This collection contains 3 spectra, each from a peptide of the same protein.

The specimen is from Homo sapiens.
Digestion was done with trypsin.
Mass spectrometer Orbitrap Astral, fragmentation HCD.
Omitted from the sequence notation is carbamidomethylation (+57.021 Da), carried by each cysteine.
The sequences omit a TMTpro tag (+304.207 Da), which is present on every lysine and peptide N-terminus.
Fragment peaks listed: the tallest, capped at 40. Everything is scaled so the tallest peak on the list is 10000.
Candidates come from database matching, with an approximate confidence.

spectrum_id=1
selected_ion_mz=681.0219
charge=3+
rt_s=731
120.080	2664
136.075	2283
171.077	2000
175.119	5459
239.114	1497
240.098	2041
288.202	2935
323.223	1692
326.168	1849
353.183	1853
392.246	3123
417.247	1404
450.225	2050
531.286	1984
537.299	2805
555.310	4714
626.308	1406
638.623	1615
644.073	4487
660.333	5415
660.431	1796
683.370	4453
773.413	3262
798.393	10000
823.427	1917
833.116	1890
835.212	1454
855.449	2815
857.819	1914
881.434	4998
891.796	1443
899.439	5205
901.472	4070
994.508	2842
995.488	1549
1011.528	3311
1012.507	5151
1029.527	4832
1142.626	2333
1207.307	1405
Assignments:
imm Y	136.075
y1+	175.119
y2+	288.202
b1+	392.246
y3+	417.247
y4+	531.286
b2-H2O+	537.299
b2+	555.310
y5+	660.333
b3+	683.370
y6+	773.413
b4+	798.393
b5-H2O+	881.434
b5+	899.439
y7+	901.472
b6-H2O+	994.508
b6-NH3+	995.488
y8-H2O+	1011.528
y8+	1029.527
y9+	1142.626
Peptide matches: {"SYQDTIQQLENELR": 0.99}

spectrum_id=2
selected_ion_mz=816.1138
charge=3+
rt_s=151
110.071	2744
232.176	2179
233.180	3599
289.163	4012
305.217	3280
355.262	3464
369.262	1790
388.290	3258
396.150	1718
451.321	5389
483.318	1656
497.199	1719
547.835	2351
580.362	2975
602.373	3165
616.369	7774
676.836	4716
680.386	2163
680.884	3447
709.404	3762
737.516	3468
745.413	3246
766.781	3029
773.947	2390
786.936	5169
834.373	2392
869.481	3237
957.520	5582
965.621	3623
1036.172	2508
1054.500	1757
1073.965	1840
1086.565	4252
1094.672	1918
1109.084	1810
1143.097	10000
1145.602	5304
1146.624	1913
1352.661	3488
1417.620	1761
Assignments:
imm H	110.071
tag ion	305.217
b1++	369.262
int EEH	396.150
y1+	451.321
b3++	483.318
int HEET	497.199
b4++	547.835
y2+	580.362
b5++	616.369
y8++	676.836
b6++	680.884
y3+	709.404
b1+	737.516
b7++	745.413
b8-H2O++	786.936
y5+	957.520
b3+	965.621
y6+	1086.565
b4+	1094.672
y8+	1352.661
Peptide matches: {"KVEEHEETFEEK": 0.99}

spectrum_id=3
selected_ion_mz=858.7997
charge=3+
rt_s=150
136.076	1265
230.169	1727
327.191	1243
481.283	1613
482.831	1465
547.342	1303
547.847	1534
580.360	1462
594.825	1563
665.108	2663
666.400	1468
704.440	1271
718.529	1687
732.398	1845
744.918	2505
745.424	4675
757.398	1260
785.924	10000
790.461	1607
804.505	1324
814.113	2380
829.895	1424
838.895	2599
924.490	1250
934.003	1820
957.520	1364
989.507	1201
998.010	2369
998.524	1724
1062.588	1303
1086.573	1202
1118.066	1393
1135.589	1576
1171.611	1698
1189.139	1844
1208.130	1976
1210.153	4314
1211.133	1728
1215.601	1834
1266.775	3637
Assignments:
b3++	482.831
b4++	547.342
b4++ 13C	547.847
y2+	580.360
b7++	744.918
b10-H2O++	924.490
y5+	957.520
b11-NH3++	989.507
b11++	998.010
y6+	1086.573
y7+	1215.601
Peptide matches: {"QKVEEHEETFEEK": 0.99}

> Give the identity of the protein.
Neurofilament medium polypeptide (NEFM, P07197).

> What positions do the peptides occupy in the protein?
SYQDTIQQLENELR (358-371), QKVEEHEETFEEK (881-893), KVEEHEETFEEK (882-893).

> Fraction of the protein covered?
27 of the 916 residues, or 3%.